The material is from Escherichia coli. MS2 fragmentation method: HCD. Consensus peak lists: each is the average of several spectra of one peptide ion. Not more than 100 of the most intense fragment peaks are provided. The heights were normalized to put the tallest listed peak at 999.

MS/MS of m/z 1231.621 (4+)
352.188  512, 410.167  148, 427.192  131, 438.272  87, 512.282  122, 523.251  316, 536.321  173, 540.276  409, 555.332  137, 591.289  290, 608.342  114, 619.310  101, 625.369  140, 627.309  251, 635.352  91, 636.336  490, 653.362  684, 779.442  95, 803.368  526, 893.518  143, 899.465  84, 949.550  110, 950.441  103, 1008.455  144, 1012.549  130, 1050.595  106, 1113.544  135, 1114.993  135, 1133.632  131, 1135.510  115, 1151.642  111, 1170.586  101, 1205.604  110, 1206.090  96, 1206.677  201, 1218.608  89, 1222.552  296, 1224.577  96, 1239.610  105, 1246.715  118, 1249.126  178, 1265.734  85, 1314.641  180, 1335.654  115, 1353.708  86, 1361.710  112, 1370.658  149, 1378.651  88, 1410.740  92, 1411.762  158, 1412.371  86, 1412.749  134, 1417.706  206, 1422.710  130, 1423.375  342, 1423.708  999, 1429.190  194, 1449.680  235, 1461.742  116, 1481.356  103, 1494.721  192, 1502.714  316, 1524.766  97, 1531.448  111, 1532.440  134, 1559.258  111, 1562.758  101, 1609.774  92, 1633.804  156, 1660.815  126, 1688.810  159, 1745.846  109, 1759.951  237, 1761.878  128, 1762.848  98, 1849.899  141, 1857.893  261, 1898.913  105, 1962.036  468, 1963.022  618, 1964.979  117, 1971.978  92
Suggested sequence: TN[+0.9840]N[+0.9840]PLIPQ[+0.9840]SKLPQLGTTIFTQMSALAQQHQAINLSQGFPDFDGPR - low; TN[+0.9840]N[+0.9840]PLIPQSKLPQ[+0.9840]LGTTIFTQMSALAQQHQAINLSQGFPDFDGPR - low
From protein: Methionine aminotransferase (ybdL, P77806)
Protein positions: 2-46
Protein's organism: Escherichia coli
Ions assigned (top candidate):
y(4)-NH3	427.192
b(10)-NH3 2+	540.276
y(5)	591.289
y(7)	803.368
y(8)	950.441
y(20) 2+	1113.544
y(10)	1135.510
y(22) 2+	1205.604
y(22) 2+ isotope	1206.090
y(11)	1222.552
y(23) 2+	1249.126
y(24) 2+	1314.641
y(12)	1335.654
y(25) 2+	1378.651
b(13)-NH3	1417.706
y(39) 3+	1423.708
y(26) 2+	1429.190
y(13)	1449.680
y(27) 2+	1502.714
y(42) 3+	1531.448
b(42) 3+	1532.440
y(28) 2+	1559.258
y(14)	1562.758
y(29) 2+	1609.774
y(15)	1633.804
y(31) 2+	1688.810
y(16)	1761.878
y(34) 2+	1857.893
y(17)	1898.913